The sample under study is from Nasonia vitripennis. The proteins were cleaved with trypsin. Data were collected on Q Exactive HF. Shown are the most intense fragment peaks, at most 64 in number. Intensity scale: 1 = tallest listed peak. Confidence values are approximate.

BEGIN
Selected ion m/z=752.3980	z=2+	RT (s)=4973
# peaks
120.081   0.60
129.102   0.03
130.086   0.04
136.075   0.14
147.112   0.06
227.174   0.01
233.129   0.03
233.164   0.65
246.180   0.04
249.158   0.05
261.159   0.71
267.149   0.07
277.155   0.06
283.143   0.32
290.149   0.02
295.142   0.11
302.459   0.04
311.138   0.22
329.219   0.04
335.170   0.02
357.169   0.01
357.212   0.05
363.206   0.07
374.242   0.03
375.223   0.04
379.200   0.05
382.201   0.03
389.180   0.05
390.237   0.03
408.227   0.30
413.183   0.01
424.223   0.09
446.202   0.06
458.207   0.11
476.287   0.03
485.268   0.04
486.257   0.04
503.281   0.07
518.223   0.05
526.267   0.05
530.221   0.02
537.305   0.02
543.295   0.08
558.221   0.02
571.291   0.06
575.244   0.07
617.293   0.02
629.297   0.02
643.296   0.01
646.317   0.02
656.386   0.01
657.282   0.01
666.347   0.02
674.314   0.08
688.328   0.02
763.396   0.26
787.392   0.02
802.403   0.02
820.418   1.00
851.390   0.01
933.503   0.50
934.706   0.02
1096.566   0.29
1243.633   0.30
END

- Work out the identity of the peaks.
  147.112  y1+ +K
246.180  y2+ +V
375.223  y3+ +E
503.281  y4+ +Q
666.347  y5+ +Y
763.396  y6+ +P
382.201  y6++
820.418  y7+ +G
933.503  y8+ +L
1096.566  y9+ +Y
1243.633  y10+ +F
261.159  b2+ +LF
408.227  b3+ +F
571.291  b4+ +Y
129.102  y1-H2O+
130.086  y1-NH3+
357.212  y3-H2O+
485.268  y4-H2O+
486.257  y4-NH3+
802.403  y7-H2O+
233.164  a2+
543.295  a4+
249.158  int YL-CO
267.149  int FF-CO
277.155  int YL
283.143  int FY-CO
295.142  int FF
311.138  int FY
389.180  int PYQ
424.223  int FYL
446.202  int GPYQ
458.207  int FFY
518.223  int PYQE
617.293  int PYQEV
120.081  immonium F
136.075  immonium Y

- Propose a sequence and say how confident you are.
  - LFFYLGPYQEVK, probability 99%

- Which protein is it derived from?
  Uncharacterized protein (100118531, A0A7M6UVR8), residues 631 to 642 (not unique: other genes encoding it, 1).

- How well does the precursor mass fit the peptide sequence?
  Calculation gives m/z 752.3978, hence an error of +0.3 ppm.

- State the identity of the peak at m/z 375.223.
  m/z 375.223: y3+, the last 3 residues (EVK), charge 1+.